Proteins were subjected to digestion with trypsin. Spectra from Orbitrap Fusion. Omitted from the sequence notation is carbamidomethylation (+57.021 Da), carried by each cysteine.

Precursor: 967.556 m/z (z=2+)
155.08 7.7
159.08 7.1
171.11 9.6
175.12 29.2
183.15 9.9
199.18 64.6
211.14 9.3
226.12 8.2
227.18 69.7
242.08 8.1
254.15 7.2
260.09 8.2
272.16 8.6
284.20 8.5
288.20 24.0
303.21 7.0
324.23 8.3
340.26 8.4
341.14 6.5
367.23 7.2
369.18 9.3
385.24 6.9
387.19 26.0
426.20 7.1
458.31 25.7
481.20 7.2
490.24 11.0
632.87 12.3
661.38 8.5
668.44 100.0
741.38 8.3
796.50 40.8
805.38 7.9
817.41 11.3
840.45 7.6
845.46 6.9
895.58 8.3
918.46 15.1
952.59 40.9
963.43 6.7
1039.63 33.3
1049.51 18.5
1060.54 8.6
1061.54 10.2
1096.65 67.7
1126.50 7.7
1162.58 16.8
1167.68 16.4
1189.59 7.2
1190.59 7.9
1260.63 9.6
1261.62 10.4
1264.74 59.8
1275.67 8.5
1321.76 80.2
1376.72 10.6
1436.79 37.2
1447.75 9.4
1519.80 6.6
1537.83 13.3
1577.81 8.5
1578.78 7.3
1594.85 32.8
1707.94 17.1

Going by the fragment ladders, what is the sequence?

The neutral mass of the precursor (m/z 967.556, 2+) is 1933.097 Da.

y ions in order from the C-terminus, measured from water plus a proton (19.018):
y1 175.12: +156.10 = R
y2 288.20: +113.08 = L/I
y4 458.31: +170.11 = a gap (could be A + V, or G + L/I, in either order)
y6 668.44: +210.13 = a gap (could be L/I + P, in either order)
y7 796.50: +128.06 = Q
y 952.59: +156.09 = a gap (could be R, or G + V, in either order)
y 1039.63: +87.04 = S
y 1096.65: +57.02 = G
y 1167.68: +71.03 = A
y 1264.74: +97.06 = P
y 1321.76: +57.02 = G
y 1436.79: +115.03 = D
y 1537.83: +101.04 = T
y 1594.85: +57.02 = G
y 1707.94: +113.09 = L/I
Subtract the last y ion from the whole peptide (MH+): 226.16 = a gap consistent with L/I + L/I

From a start of one proton (1.007), the b ions read from the N-terminal end:
b2 227.18: +226.17 = a gap consistent with L/I + L/I
b3 340.26: +113.08 = L/I

These steps get as far as <gap 226.17>LGTDGPAGS<gap 156.09>Q<gap 210.13><gap 170.11>LR, leaving the gaps open. L = Leu or Ile.

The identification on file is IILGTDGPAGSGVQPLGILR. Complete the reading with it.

226.17 Da is II, whose residues add up to 226.168.
156.09 Da is GV, whose residues add up to 156.090.
210.13 Da is PL, whose residues add up to 210.137.
170.11 Da is GI, whose residues add up to 170.106.
Its calculated mass is 1933.100 Da, and the precursor gives 1933.097.

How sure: very high
Peak labels: y6 at 668.44, y14 at 1321.76, b2 at 227.18, y11 at 1096.65, a2 at 199.18, y13 at 1264.74, y9 at 952.59, y7 at 796.50, y15 at 1436.79, y10 at 1039.63, y17 at 1594.85, y1 at 175.12, LGTD internal at 387.19, y4 at 458.31, y2 at 288.20, y18 at 1707.94, y12 at 1167.68, y16 at 1537.83, y13(2+) at 632.87, PL-CO internal at 183.15, LG internal at 171.11, PL internal at 211.14, LGT internal at 272.16, ILG internal at 284.20, y14(2+) at 661.38, b3 at 340.26, QP internal at 226.12, GP internal at 155.08, LGT-H2O internal at 254.15, GT internal at 159.08, ILGT internal at 385.24, y18-H2O(2+) at 845.46, DGPA internal at 341.14